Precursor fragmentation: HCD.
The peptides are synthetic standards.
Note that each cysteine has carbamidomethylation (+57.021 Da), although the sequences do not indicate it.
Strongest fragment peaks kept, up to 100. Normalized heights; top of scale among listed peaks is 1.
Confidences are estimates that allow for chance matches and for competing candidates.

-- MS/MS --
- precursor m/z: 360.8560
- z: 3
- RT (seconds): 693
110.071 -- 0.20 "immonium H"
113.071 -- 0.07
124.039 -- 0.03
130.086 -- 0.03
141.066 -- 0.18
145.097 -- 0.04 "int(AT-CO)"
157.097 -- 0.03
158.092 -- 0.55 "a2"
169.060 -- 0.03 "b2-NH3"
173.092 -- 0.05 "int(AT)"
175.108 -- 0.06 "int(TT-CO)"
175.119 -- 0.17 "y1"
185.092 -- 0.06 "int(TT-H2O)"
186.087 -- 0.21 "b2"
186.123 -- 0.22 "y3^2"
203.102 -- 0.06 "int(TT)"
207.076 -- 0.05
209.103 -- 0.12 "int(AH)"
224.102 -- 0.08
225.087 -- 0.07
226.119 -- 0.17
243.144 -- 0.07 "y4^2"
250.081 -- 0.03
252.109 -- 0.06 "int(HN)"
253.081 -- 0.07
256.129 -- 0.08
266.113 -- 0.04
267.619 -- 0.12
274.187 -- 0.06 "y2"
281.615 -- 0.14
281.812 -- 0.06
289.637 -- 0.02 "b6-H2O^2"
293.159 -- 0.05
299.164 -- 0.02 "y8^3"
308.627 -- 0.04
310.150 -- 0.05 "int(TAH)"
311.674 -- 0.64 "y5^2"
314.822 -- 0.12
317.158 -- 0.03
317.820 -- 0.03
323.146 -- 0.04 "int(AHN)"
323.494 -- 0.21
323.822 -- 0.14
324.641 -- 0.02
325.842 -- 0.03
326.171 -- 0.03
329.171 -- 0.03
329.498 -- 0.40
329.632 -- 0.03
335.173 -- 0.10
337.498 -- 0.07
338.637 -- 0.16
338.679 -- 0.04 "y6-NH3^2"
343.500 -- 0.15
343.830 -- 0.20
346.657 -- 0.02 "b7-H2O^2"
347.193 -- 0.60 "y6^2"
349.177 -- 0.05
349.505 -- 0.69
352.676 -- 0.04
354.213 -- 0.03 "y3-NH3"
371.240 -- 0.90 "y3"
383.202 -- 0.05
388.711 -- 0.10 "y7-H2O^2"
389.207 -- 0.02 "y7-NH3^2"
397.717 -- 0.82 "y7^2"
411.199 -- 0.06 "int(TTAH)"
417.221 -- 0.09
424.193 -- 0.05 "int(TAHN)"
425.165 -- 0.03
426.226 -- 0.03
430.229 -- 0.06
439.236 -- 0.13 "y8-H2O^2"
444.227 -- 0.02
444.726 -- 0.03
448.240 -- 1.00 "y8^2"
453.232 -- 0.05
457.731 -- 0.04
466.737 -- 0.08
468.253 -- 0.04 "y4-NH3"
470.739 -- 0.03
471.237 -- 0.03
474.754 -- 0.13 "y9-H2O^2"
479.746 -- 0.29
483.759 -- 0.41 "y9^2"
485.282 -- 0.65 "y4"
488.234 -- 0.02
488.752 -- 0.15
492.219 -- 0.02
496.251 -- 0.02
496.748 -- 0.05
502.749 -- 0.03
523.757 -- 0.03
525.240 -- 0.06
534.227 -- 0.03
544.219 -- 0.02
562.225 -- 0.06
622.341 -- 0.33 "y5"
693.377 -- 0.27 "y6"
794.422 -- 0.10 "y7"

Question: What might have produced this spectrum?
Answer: NATTAHNPVR, 0.99